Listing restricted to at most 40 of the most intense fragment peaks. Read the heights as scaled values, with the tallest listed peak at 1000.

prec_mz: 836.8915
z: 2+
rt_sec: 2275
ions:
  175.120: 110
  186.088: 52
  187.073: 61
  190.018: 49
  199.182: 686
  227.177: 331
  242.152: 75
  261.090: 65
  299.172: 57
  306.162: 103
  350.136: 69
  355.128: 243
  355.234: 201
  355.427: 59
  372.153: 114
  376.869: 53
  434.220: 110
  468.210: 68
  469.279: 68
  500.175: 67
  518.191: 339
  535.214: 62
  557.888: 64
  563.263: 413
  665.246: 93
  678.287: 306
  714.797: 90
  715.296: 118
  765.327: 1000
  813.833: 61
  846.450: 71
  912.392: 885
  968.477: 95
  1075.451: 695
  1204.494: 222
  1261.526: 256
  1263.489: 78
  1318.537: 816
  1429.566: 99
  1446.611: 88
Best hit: LIQGGEYFSDEQMR, firm, 99%
Molecular formula: C72H109N19O25S
Mass error: +7.3 ppm
Share of listed intensity explained: 83%
Bonds covered: 12 of 13
Protein: Coiled-coil domain-containing protein 97 (CCDC97, Q96F63)
Residues: 165-178
Species: Homo sapiens
Residues whose order the peaks leave open: none
Explained peaks: 765.33 [y6], 912.39 [y7], 1318.54 [y11], 1075.45 [y8], 199.18 [a2], 563.26 [y4], 227.18 [b2], 678.29 [y5], 1261.53 [y10], 1204.49 [y9], 355.23 [b3], 715.30 [y12-NH3++], 372.15 [internal QGGE], 175.12 [y1], 434.22 [y3], 306.16 [y2], 1429.57 [y12-NH3], 714.80 [y12-H2O++], 1446.61 [y12], 242.15 [internal IQ], 350.14 [internal GEY], 469.28 [b5], 187.07 [internal GE], 299.17 [internal IQG], 186.09 [internal QG]

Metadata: Sample organism: Homo sapiens. Fragmented using HCD.